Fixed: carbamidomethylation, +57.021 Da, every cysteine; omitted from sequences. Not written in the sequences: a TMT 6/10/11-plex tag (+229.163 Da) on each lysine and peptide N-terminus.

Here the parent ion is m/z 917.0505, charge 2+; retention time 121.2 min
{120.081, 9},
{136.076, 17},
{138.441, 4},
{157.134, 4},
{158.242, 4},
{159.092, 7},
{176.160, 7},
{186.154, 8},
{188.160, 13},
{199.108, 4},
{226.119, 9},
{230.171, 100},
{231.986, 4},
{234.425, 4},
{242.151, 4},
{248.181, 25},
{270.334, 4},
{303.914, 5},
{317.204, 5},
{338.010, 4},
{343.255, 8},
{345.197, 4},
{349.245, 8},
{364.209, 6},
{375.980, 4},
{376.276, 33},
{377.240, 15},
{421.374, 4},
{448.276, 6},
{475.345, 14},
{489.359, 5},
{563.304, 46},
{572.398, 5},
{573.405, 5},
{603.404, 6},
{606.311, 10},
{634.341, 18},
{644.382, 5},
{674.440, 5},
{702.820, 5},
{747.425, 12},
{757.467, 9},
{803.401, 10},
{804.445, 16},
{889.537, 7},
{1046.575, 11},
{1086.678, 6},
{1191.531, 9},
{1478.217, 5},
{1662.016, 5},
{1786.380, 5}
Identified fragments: [(376.276, "y1 +K"), (475.345, "y2 +V"), (603.404, "y3 +Q"), (674.440, "y4 +A"), (1086.678, "y8"), (377.240, "b1 +F"), (448.276, "b2 +A"), (563.304, "b3 +D"), (634.341, "b4 +A"), (747.425, "b5 +L"), (804.445, "b6 +G"), (1046.575, "b8 +LE"), (349.245, "a1"), (242.151, "int. ALG"), (120.081, "Imm-F"), (230.171, "cleaved tag")]
ID: FADALGLELAQVK, probability 0.99
Theoretical neutral mass: 1832.0813 Da | Precursor error: +2.8 ppm | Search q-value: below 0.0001 | Taxon: Mus musculus | Precursor neutral mass: 1832.086 Da

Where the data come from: This one is from Mus musculus. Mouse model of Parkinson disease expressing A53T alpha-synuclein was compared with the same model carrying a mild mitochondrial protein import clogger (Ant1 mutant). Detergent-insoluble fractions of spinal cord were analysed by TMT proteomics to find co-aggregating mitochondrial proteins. Recorded for this sample: material: spinal cord, Triton X-100 insoluble fraction; extract: 0.5% Triton X-100 insoluble fraction. Proteolytic enzyme: trypsin. Measurements were performed with Orbitrap Fusion Lumos as the instrument.